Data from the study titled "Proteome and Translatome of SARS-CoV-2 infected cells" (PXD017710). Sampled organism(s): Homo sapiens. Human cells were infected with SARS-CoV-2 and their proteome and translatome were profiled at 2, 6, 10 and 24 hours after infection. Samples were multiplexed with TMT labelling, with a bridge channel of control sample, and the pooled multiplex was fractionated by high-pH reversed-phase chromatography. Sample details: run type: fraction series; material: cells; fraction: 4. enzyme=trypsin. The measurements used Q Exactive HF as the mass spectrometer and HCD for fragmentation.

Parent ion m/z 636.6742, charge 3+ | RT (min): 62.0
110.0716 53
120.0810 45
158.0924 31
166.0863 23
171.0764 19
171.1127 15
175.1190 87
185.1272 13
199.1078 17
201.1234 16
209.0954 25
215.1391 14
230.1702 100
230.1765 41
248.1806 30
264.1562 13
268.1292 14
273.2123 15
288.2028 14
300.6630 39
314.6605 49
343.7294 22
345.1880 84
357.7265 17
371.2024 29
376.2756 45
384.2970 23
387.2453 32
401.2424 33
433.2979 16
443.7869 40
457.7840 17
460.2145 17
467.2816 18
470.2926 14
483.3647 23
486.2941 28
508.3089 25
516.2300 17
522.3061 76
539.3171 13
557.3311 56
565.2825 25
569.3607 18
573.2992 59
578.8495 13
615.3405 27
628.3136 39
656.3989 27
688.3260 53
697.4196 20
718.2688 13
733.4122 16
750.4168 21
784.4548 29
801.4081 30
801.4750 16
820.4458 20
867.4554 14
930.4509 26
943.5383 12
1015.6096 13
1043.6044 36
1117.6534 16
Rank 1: (tmt)-RTVQSLEIDLDSM(ox)R
How sure: near certain, 99%
Molecular formula: C76[13C]4H139N22[15N]O28S; Precursor mass error: +1.2 ppm; Cleavages seen: 7 of 13; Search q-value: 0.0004; Protein match: Keratin, type I cytoskeletal 18 (KRT18, P05783); Protein's organism: Homo sapiens; Neutral mass: 1907.001 Da
Marked peaks: 158.0924 (y1-NH3+), 175.1190 (y1+), 230.1702 (tag ion), 345.1880 (y3-CH4SO+), 357.7265 (b4++), 401.2424 (b5++), 457.7840 (b6++), 460.2145 (y4-CH4SO+), 470.2926 (b2-NH3+), 522.3061 (b7++), 569.3607 (b3-NH3+), 573.2992 (y5-CH4SO+), 578.8495 (b8++), 615.3405 (p-CH4SO+++), 688.3260 (y6-CH4SO+), 697.4196 (b4-NH3+), 750.4168 (b11++), 784.4548 (b5-NH3+), 801.4081 (y7-CH4SO+), 801.4750 (b5+), 867.4554 (b13++), 930.4509 (y8-CH4SO+), 1015.6096 (a7+), 1043.6044 (b7+)